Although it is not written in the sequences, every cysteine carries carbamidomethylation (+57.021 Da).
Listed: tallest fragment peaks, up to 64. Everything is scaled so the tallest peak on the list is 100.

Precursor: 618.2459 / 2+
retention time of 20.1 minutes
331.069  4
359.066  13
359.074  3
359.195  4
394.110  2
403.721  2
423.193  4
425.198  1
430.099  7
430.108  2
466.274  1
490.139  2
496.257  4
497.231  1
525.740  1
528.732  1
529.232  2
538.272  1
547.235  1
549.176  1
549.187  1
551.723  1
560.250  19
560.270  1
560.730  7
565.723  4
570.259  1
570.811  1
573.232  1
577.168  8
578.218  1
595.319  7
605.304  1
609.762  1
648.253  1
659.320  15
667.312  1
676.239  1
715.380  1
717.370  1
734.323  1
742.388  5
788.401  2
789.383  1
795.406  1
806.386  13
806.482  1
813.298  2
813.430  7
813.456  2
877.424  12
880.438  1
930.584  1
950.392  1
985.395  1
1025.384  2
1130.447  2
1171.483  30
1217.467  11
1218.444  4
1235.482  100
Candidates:
#1 DY[Phospho]AFVHM[Oxidation]EK - 0.99
Elemental formula: C52H75N12O19PS
Monoisotopic mass: 1234.4730 Da
Precursor error: +3.5 ppm
Explained intensity: 69%
Cleavages seen: 6 of 8
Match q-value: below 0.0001
Source protein: RNA-binding protein 14 (RBM14, Q96PK6)
Protein's organism: Homo sapiens
Fragment ions: [(423.193, "y3"), (560.250, "y4"), (659.320, "y5"), (806.386, "y6"), (877.424, "y7"), (560.730, "y8(2+)"), (359.066, "b2"), (430.099, "b3"), (577.168, "b4"), (676.239, "b5"), (813.298, "b6"), (359.195, "y3-CH4SO"), (595.319, "y5-CH4SO"), (742.388, "y6-CH4SO"), (813.430, "y7-CH4SO"), (528.732, "y8-CH4SO(2+)"), (551.723, "y8-H2O(2+)"), (1025.384, "b8-CH4SO"), (331.069, "a2"), (549.176, "a4"), (1235.482, "precursor")]

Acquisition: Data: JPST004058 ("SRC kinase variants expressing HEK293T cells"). Origin (species): Homo sapiens. The sample: strain: HEK293T; material: cell lysate; extract: TiO2 phosphopeptide enrichment. The sample was digested using trypsin.